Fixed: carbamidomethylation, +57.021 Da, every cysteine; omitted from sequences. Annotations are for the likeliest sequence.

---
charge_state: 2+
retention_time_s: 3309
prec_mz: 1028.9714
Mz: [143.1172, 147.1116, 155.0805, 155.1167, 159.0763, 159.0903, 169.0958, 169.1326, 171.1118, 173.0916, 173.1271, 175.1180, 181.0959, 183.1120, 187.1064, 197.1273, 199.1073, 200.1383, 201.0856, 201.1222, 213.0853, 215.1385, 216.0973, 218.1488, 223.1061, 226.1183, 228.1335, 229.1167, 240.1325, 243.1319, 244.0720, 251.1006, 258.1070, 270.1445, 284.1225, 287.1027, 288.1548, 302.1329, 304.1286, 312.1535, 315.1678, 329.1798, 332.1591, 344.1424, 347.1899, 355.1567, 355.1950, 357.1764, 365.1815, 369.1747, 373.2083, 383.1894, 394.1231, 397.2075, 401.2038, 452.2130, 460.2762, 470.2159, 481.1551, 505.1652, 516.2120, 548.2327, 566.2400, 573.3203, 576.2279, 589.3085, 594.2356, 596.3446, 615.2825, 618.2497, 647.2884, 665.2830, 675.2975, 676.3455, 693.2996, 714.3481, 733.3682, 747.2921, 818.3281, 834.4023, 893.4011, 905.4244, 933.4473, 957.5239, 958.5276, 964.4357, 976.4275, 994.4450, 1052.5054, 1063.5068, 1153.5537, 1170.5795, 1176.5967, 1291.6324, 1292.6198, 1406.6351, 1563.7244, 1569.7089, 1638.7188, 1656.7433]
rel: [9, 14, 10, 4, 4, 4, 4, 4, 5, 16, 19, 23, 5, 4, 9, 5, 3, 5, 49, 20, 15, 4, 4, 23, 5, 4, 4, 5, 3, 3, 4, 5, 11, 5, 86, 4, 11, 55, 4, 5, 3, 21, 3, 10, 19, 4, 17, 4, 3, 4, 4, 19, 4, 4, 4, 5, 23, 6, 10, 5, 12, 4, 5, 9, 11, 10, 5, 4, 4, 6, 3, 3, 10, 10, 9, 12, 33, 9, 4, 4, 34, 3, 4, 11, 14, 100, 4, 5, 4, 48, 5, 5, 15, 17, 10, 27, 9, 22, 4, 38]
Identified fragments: 143.1172 int(VA-CO), 147.1116 y(1), 169.0958 int(VS-H2O), 171.1118 int(VA), 173.0916 a(2), 187.1064 int(VS), 200.1383 y(2)-H2O, 201.0856 b(2), 201.1222 y(2)-NH3, 215.1385 int(EI-CO), 218.1488 y(2), 223.1061 int(SY-CO), 229.1167 int(DL), 243.1319 int(EI), 251.1006 int(SY), 270.1445 int(TVS-H2O), 284.1225 b(3)-H2O, 288.1548 int(TVS), 302.1329 b(3), 329.1798 y(3)-H2O, 344.1424 int(DDL), 347.1899 y(3), 373.2083 a(4), 383.1894 b(4)-H2O, 394.1231 int(YDD), 401.2038 b(4), 460.2762 y(4), 470.2159 b(5)-H2O, 481.1551 int(SYDD), 589.3085 y(5), 676.3455 y(6), 733.3682 y(7), 893.4011 y(8), 964.4357 y(9), 976.4275 b(9)-H2O, 994.4450 b(9), 1063.5068 y(10), 1176.5967 y(11), 1291.6324 y(12), 1406.6351 y(13), 1569.7089 y(14), 1638.7188 y(15)-H2O, 1656.7433 y(15)
Best candidate: AETVSYDDLVACGSEIEAK - 99%
Elemental formula: C86H137N21O35S
Error: -1.2 ppm
Bond coverage: 17 of 18
From protein: Obg-like ATPase homolog (PTTT1_LOCUS25621, A0A8J9T6V9)
Position in protein: 278-296
Taxon: Phaeodactylum tricornutum
Precursor neutral mass: 2055.928 Da
Residues whose order the peaks leave open: A1-E2

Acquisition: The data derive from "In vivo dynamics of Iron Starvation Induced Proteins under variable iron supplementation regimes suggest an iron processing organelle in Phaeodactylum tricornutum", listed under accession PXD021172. The specimen is from Phaeodactylum tricornutum. Sample details: material: cells. The peptides result from digestion with trypsin. What were the spectra measured on? Q Exactive Plus.